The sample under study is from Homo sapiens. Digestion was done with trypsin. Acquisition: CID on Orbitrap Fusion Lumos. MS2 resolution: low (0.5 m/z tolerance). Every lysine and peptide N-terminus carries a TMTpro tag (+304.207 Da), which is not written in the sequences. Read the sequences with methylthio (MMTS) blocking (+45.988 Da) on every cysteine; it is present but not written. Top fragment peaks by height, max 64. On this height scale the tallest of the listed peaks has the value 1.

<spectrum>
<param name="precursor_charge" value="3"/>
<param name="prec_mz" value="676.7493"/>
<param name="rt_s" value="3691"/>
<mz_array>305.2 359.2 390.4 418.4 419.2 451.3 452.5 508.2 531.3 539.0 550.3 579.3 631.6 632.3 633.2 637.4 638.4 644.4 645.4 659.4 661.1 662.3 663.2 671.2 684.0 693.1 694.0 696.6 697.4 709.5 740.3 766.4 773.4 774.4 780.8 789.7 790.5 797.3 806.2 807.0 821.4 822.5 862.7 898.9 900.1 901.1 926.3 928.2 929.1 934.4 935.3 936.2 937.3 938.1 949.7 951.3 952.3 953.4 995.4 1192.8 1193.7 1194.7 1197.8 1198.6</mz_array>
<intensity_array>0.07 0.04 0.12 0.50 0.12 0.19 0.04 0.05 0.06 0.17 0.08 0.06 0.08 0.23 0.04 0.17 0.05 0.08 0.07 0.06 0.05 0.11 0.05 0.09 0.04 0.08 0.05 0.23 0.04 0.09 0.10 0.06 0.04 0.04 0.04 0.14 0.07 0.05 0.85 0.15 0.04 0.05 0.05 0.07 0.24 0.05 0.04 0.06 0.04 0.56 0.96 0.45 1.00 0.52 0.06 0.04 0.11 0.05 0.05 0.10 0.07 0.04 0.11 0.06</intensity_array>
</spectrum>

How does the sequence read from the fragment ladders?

The precursor at m/z 676.7493 with charge 3+ has a neutral mass of 2027.226 Da.

y series read C-terminus first; origin at water plus a proton (19.018):
y1 451.3: +432.3 = K(+304.21)
y2 550.3: +99.0 = V
y3 637.4: +87.1 = S
y4 766.4: +129.0 = E
y5 952.3: +185.9 = W
Beyond the last y ion, up to the whole peptide (MH+): 1075.9 = a gap (residues unknown)

From the N-terminus, the b series, with one proton (1.007) as its origin:
b1 418.4: +417.4 = L/I with the terminal +304.21
b3 644.4: +226.0 = a gap that may be E + P, or L/I + L/I (this step gives no order)

From b 644.4, y 952.3 and the neutral mass: 432.5 = K(+304.21)

Partial sequence: L<gap 226.0>KWESVK. I and L are not distinguished.

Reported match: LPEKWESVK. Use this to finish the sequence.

226.0 = PE (calculated 226.095)
Total: 2027.224 Da calculated, 2027.226 Da from the precursor.

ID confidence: 99%
Fragment annotation:
a1 390.4
b1 418.4
b1 iso1 419.2
y1 451.3
y1 iso1 452.5
b4^2+ 539.0
y2 550.3
b5^2+ 632.3
y3 637.4
y3 iso1 638.4
b3 644.4
precursor-18^3+ 671.2
y6^2+ 693.1
b6^2+ 696.6
b7^2+ 740.3
y4 766.4
b8^2+ 789.7
y8^2+ 806.2
y5 952.3
y5 iso1 953.4